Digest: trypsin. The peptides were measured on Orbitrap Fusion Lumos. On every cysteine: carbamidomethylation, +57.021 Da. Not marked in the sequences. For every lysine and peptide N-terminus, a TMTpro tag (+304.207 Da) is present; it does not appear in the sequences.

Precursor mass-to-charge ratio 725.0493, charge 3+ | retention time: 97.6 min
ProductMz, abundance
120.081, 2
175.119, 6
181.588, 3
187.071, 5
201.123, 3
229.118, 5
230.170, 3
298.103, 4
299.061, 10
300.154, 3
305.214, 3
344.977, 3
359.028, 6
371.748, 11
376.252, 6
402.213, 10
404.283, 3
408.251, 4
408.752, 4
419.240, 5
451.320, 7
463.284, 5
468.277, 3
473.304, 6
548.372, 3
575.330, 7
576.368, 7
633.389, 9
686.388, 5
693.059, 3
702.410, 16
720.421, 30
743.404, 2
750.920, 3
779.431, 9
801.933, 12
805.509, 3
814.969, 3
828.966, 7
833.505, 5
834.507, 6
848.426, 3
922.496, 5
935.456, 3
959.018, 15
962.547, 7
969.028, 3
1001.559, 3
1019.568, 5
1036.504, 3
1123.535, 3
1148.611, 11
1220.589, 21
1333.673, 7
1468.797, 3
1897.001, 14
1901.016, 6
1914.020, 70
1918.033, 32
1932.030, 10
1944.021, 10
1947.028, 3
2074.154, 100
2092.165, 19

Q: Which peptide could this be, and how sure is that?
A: VS[Phospho]IRLPSTSGSEGVPFR [firm, 99%]

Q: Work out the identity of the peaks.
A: 120.081: imm(F); 175.119: y1; 305.214: cleaved tag; 371.748: b4-98^2; 402.213: y3-17; 404.283: b1; 419.240: y3; 468.277: b5-18^2; 473.304: b2-98; 575.330: y5; 750.920: b12-98^2; 779.431: b13-98^2; 801.933: y15^2; 828.966: b14-98^2; 848.426: y8; 935.456: y9; 1036.504: y10; 1123.535: y11; 1220.589: y12; 1333.673: y13

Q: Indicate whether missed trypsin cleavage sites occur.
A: The chain stayed uncut after R4, which makes 1.